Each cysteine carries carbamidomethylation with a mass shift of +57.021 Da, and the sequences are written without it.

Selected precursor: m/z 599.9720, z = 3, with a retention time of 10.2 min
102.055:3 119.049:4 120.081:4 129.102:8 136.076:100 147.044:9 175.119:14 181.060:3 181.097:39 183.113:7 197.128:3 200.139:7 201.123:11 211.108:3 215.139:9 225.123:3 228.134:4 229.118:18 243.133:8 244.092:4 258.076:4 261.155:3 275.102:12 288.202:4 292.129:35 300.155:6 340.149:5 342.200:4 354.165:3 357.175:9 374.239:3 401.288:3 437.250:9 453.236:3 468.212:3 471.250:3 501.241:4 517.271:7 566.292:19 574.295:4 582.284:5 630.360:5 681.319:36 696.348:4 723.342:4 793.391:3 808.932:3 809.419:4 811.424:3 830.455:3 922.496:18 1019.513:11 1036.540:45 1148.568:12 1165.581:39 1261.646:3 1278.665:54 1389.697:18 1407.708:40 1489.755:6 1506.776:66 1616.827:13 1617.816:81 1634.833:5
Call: YQVELENLKDEYVR
Assignment confidence: 99%
Modifications: none
Formula: C80H124N20O27
Precursor error: -0.2 ppm
Explained intensity: 81%
Bonds covered: 12 of 13
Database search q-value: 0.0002
Stretches of unproven order: Y12-V13
Annotated peaks: Imm-E (102.055), Imm-Y (136.076), y1 (175.119), QV-28 internal (200.139), VE-28 internal (201.123), VE-18 internal (211.108), EL-28 internal (215.139), EL-18 internal (225.123), QV internal (228.134), VE internal (229.118), EL internal (243.133), EN internal (244.092), b2-17 (275.102), b2 (292.129), VEL internal (342.200), QVE internal (357.175), y3 (437.250), y7-17^2 (453.236), y4 (566.292), y9-18^2 (574.295), y5 (681.319), y6 (809.419), y7 (922.496), y8-17 (1019.513), y8 (1036.540), y9 (1165.581), y10-17 (1261.646), y10 (1278.665), y11-18 (1389.697), y11 (1407.708), y12-17 (1489.755), y12 (1506.776), y13-18 (1616.827), y13-17 (1617.816), y13 (1634.833)

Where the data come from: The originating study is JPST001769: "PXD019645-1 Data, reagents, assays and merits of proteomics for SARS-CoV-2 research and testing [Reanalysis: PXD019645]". The data also served to build spectral libraries for DIA and PRM assays of SARS-CoV-2 proteins. The digestion used trypsin. Analysis was carried out on Orbitrap Fusion Lumos.